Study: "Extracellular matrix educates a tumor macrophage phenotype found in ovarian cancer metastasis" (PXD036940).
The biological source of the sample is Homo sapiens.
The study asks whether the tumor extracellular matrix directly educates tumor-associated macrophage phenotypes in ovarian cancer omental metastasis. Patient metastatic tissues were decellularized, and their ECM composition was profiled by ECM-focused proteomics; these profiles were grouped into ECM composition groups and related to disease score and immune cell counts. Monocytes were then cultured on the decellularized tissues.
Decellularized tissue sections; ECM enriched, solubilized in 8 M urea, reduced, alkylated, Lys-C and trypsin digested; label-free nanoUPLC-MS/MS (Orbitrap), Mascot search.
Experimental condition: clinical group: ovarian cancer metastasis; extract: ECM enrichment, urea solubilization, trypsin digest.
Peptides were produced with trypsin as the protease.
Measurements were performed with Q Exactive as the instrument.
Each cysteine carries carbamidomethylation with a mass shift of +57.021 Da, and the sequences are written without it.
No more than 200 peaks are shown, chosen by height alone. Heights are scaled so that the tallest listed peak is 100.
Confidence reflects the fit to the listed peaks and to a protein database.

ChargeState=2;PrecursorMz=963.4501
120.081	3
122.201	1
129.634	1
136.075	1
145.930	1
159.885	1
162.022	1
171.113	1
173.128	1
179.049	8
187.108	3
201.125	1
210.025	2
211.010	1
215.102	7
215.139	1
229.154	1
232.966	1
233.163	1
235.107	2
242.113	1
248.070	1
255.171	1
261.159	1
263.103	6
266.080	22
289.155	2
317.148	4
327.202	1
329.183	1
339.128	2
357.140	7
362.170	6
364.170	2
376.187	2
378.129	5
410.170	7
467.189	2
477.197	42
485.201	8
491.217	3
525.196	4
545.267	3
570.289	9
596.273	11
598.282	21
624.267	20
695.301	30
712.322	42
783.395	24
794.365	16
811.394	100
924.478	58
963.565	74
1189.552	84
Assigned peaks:
179.049,y1
266.080,y2
1189.552,y11
215.102,b2
362.170,b3
477.197,b4
624.267,b5
248.070,y2-H2O
187.108,a2
596.273,a5
242.113,PGS internal
327.202,LNV internal
357.140,PGSD internal
376.187,DFI internal
410.170,FDF internal
485.201,PGSDQ internal
598.282,PGSDQL internal
120.081,imm. F
Proposed peptide: DVFDFIPGSDQLNVISC
Certainty: 0.90
Molecular formula: C85H128N20O29S | Precursor error: -1.1 ppm | Matched intensity: 39% | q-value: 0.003 | From protein: Collagen alpha-1(VI) chain (COL6A1, P12109) | Order taken from the database: D1-V2, P7-I15